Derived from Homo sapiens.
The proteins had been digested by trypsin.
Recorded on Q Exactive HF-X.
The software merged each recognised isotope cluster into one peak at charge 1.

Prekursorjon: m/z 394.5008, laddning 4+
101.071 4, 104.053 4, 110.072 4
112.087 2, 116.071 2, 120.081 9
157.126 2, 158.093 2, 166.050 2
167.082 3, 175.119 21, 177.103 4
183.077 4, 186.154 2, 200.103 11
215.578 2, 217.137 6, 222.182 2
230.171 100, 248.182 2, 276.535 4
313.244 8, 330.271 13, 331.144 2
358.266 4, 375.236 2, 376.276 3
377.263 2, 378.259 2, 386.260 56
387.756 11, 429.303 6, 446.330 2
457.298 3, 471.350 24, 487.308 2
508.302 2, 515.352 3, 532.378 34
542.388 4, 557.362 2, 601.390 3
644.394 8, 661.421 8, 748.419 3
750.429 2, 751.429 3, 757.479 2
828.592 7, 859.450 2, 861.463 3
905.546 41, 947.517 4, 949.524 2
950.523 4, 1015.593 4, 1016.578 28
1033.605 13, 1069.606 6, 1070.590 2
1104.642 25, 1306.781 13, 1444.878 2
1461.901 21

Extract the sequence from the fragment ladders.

The precursor sits at m/z 394.5008 with charge 4+, so the neutral mass is 1573.974 Da.

y ladder (C-terminus first), start = water + proton (19.018):
y1 175.119: +156.101 = R
y2 532.378: +357.259 = K(+229.16)
y3 661.421: +129.043 = E
y5 905.546: +244.125 = a gap that could be F + P, or L/I + M
y6 1033.605: +128.059 = Q
y7 1104.642: +71.037 = A
y8 1461.901: +357.259 = K(+229.16)
Beyond the last y ion, up to the whole peptide (MH+): 113.08 = L/I

b ions read from the N-terminal end; the starting point is a proton (1.007):
b2 471.350: +470.343 = a gap that could be K(+229.16) + L/I
b3 542.388: +71.038 = A

These singly charged ions give only part of the sequence: LK(tmt)AQ<gap 244.125>EK(tmt)R. L is written for L/I.

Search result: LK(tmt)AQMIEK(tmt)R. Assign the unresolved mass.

- MI: calculated 244.125, observed 244.125
Its calculated mass is 1573.974 Da, and the precursor gives 1573.974.

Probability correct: 99%
Ions assigned: 101.071 [Imm-Q], 104.053 [Imm-M], 112.087 [Imm-R-NH3], 158.093 [y1-NH3], 175.119 [y1], 200.103 [int(AQ)], 230.171 [tag ion], 331.144 [int(AQM)], 387.756 [y4²⁺], 429.303 [int(K(tmt)A)], 471.350 [b2], 487.308 [int(EK(tmt))], 508.302 [y6-H2O²⁺], 515.352 [y2-NH3], 532.378 [y2], 542.388 [b3], 557.362 [int(K(tmt)AQ)], 644.394 [y3-NH3], 661.421 [y3], 757.479 [y4-NH3], 905.546 [y5], 1015.593 [y6-H2O], 1016.578 [y6-NH3], 1033.605 [y6], 1104.642 [y7], 1444.878 [y8-NH3], 1461.901 [y8]